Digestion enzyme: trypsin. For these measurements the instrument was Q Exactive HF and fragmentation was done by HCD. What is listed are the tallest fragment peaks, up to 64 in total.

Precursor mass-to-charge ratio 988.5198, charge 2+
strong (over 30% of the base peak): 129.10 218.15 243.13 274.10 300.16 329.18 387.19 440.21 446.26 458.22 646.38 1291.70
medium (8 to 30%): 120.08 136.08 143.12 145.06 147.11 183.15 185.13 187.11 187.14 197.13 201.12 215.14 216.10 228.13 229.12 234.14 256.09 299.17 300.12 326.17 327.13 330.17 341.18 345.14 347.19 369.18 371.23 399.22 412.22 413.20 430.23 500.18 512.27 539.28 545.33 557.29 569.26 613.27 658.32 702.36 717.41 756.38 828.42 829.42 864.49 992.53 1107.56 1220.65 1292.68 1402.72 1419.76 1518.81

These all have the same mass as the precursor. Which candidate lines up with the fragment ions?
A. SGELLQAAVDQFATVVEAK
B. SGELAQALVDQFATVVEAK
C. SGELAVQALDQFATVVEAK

Answer: C, SGELAVQALDQFATVVEAK.

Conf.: confident, 99%
Marked peaks: {"147.11": "y1", "218.15": "y2", "347.19": "y3", "446.26": "y4", "545.33": "y5", "646.38": "y6", "717.41": "y7", "864.49": "y8", "992.53": "y9", "1107.56": "y10", "1220.65": "y11", "1291.70": "y12", "1419.76": "y13", "1518.81": "y14", "145.06": "b2", "274.10": "b3", "387.19": "b4", "458.22": "b5", "557.29": "b6", "756.38": "b8", "129.10": "y1-H2O", "201.12": "y2-NH3", "329.18": "y3-H2O", "330.17": "y3-NH3", "1402.72": "y13-NH3", "256.09": "b3-H2O", "369.18": "b4-H2O", "440.21": "b5-H2O", "539.28": "b6-H2O", "430.23": "a5", "185.13": "internal-LA", "215.14": "internal-EL-CO", "228.13": "internal-VQ", "229.12": "internal-LD", "243.13": "internal-EL", "299.17": "internal-AVQ", "300.16": "internal-GEL", "371.23": "internal-ATVV", "399.22": "internal-VVEA", "120.08": "immonium F"}